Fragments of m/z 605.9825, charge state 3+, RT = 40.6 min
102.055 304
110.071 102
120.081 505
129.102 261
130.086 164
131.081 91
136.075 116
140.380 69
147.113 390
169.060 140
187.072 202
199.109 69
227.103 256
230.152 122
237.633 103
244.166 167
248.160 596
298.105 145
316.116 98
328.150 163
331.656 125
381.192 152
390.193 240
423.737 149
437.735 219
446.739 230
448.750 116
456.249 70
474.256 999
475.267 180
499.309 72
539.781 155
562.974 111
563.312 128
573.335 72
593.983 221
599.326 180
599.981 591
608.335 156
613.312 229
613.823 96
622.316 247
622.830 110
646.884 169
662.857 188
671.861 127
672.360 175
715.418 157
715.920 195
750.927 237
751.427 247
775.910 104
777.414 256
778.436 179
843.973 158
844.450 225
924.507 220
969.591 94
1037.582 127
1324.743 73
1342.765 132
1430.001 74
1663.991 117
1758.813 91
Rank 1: EGEAHRVLFGFVPETK
Assignment confidence: 99%
Other candidates: none
Mods: none; Calculated monoisotopic mass: 1814.9315 Da; Matched intensity: 71%; Species: Homo sapiens; Precursor neutral mass: 1814.926 Da; Residues whose order the peaks leave open: A4-H5, R6-V7, G10-F11, P13-E14
Matched peaks: 102.055 a1, 110.071 imm. H, 120.081 imm. F, 129.102 y1-18, 130.086 y1-17, 147.113 y1, 169.060 b2-18, 187.072 b2, 199.109 int. PE-28, 227.103 int. PE, 230.152 y2-18, 237.633 y4(2+), 248.160 y2, 298.105 b3-18, 316.116 b3, 328.150 int. PET, 331.656 b6-18(2+), 381.192 b7-18(2+), 390.193 b7(2+), 437.735 b8-18(2+), 446.739 b8(2+), 456.249 y4-18, 474.256 y4, 539.781 b10-18(2+), 562.974 y15(3+), 563.312 y15(3+) isotope, 573.335 y5, 599.981 prec-18(3+), 613.312 b11-18(2+), 622.316 b11(2+), 646.884 y11(2+), 662.857 b12-18(2+), 671.861 b12(2+), 672.360 b12(2+) isotope, 750.927 y13(2+), 751.427 y13(2+) isotope, 777.414 y7, 1037.582 y9

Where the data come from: Sample: Homo sapiens. Fragmentation method: HCD.